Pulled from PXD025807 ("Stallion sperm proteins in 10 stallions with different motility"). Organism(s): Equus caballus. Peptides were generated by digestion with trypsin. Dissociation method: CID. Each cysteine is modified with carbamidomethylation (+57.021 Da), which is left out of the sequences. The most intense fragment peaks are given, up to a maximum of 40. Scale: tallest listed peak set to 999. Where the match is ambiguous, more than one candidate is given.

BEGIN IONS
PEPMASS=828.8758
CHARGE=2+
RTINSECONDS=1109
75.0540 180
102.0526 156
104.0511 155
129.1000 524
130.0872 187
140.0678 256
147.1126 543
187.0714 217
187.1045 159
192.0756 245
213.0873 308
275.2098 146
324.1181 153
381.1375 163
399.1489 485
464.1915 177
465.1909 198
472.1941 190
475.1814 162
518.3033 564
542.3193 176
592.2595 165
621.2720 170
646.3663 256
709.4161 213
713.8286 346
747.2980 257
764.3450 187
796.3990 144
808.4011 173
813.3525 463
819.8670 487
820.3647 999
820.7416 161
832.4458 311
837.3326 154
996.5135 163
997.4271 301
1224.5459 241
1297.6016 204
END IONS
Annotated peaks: 147.1126 is y1, 275.2098 is y2, 518.3033 is y4, 646.3663 is y5, 832.4458 is y6, 1297.6016 is y10, 713.8286 is y11++, 764.3450 is y12++, 130.0872 is y1-NH3, 213.0873 is b2-H2O, 399.1489 is b4-H2O, 747.2980 is b12-NH3++, 819.8670 is precursor-H2O++, 820.3647 is precursor-NH3++, 187.0714 is internal EG, 464.1915 is internal NYW, 104.0511 is Imm-M
Rank 1: ETEGMNYWQGWKK
Confidence in the match: 99%
Not ruled out: n/a
Monoisotopic mass: 1655.7402 Da; Mass error: -1.9 ppm; Matched intensity: 54%; Bonds covered: 8 of 12; Protein match: Lysozyme D1 (LOC100055156, F7DXW1)